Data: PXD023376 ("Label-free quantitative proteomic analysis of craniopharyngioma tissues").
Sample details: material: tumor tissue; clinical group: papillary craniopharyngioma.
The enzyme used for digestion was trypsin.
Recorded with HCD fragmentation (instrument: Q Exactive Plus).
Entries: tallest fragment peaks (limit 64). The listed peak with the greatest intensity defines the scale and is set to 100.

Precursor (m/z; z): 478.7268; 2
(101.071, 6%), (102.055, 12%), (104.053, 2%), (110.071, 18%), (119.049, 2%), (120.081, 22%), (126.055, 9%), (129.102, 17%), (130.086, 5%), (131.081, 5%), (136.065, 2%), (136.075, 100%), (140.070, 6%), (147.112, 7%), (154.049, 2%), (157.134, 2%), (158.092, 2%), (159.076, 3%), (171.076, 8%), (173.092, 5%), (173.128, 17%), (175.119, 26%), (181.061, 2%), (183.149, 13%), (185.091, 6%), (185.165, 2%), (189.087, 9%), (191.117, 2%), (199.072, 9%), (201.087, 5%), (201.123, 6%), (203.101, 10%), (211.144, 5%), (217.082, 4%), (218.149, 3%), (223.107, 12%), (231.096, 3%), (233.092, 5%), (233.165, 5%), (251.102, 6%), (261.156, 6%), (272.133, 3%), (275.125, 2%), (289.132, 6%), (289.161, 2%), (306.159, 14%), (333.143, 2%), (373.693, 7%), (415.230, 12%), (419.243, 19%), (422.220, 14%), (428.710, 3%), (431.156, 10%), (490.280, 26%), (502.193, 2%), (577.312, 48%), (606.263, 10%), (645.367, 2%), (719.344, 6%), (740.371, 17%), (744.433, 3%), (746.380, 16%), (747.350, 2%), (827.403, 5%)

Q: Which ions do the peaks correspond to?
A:
- y1, 175.119
- y2, 306.159
- y3, 419.243
- y4, 490.280
- y5, 577.312
- y5++, 289.161
- y6, 740.371
- y7, 827.403
- b2, 217.082
- y1-NH3, 158.092
- y2-NH3, 289.132
- b2-H2O, 199.072
- a1, 102.055
- a2, 189.087
- int(SA-CO), 131.081
- int(SA), 159.076
- int(SY-CO), 223.107
- int(SY-H2O), 233.092
- int(SY), 251.102
- immonium M, 104.053
- immonium Y, 136.075

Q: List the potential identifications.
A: ESYSALMR (confidence 0.99)

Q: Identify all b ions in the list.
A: b2.

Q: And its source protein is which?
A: Plectin (PLEC, Q15149), residues 793 to 800.

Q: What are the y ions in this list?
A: y1, y2, y3, y4, y5, y6 and y7.

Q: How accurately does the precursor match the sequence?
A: -4.5 ppm, based on a calculated m/z of 478.7289.